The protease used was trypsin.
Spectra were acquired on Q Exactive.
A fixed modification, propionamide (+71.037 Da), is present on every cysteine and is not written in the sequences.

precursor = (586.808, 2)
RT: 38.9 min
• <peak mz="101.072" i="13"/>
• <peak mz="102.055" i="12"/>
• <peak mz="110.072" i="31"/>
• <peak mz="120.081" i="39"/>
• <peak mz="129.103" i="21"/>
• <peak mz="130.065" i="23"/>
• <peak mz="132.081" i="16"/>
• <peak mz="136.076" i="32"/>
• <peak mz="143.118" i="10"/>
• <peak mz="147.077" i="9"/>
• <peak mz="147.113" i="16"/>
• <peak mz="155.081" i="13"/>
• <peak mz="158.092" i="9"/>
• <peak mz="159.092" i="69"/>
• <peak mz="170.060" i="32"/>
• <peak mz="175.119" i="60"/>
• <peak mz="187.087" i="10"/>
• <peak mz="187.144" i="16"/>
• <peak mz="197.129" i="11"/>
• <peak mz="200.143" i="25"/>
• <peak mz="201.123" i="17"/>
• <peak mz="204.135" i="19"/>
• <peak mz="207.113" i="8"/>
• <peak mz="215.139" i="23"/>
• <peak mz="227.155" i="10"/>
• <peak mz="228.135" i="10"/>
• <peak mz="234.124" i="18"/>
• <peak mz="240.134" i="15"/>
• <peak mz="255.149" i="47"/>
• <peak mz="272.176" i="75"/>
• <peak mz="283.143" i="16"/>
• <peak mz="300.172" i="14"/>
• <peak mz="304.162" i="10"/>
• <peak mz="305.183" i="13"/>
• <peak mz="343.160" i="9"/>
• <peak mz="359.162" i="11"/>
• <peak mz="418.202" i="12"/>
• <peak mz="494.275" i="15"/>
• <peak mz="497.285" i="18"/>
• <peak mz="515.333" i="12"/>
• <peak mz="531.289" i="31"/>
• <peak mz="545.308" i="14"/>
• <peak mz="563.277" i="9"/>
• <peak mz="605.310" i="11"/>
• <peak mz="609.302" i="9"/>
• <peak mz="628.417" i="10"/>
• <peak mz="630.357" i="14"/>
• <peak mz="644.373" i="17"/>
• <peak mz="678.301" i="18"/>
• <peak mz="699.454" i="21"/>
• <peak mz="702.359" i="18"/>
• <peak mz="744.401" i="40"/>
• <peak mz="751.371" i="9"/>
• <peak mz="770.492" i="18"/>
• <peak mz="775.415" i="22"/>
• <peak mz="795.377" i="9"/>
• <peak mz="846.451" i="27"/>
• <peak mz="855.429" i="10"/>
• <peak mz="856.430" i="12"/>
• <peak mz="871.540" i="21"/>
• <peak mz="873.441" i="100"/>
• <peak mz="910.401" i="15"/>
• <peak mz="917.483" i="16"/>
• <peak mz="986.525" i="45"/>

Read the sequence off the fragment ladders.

The precursor ion (m/z 586.808, charge 2+) has a neutral mass of 1171.601 Da.

The y ladder begins at 19.018 (water plus a proton) and is read from the C-terminus:
y1 175.119: +156.101 = R
y2 304.162: +129.043 = E
y3 418.202: +114.040 = N
y4 531.289: +113.087 = L/I
y5 630.357: +99.068 = V
y6 744.401: +114.044 = N
y7 873.441: +129.040 = E
y8 986.525: +113.084 = L/I
From the end of the y ladder to the whole peptide (MH+): 186.08 = W

The sequence assigned to this spectrum is WLENVLNER, and its computed mass is 1171.599 Da. The steps do not tell L from I, so the letters chosen there are not shown by the ladders.

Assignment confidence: 99%
Ion assignments: imm E = 102.06 | y1-NH3+ = 158.09 | imm W = 159.09 | y1+ = 175.12 | a2+ = 272.18 | b2+ = 300.17 | y2+ = 304.16 | int ENV = 343.16 | y3+ = 418.20 | y4+ = 531.29 | y5+ = 630.36 | y6+ = 744.40 | y7-H2O+ = 855.43 | y7+ = 873.44 | y8+ = 986.53